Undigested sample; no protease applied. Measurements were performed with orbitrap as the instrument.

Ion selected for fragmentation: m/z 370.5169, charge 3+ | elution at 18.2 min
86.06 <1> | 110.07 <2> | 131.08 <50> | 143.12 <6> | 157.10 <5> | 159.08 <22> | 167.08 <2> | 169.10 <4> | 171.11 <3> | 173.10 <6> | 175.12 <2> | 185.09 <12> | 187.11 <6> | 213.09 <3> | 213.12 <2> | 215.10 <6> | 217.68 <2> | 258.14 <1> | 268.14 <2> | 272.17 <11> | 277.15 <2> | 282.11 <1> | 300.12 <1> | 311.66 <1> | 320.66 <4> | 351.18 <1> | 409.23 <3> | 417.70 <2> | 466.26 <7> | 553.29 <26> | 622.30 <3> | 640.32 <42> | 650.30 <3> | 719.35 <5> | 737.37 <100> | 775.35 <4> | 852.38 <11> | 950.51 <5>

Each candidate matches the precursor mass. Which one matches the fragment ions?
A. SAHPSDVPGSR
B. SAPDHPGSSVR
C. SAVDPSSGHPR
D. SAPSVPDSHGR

Option C: SAVDPSSGHPR.

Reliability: 0.99
Marked peaks: 737.37: y7; 131.08: a2; 640.32: y6; 553.29: y5; 159.08: b2; 185.09: internal PS; 272.17: y2; 852.38: y8; 466.26: y4; 215.10: internal VD; 187.11: internal VD-CO; 143.12: internal AV-CO; 157.10: internal PS-CO; 719.35: y7-H2O; 320.66: y6^2; 171.11: internal AV; 622.30: y6-H2O; 213.09: internal DP; 409.23: y3; 175.12: y1; 110.07: imm(H); 268.14: y5-H2O^2; 417.70: y8-H2O^2; 167.08: internal PS-H2O; 277.15: y5^2; 282.11: internal DPS-H2O; 311.66: y6-H2O^2; 258.14: b3; 300.12: internal DPS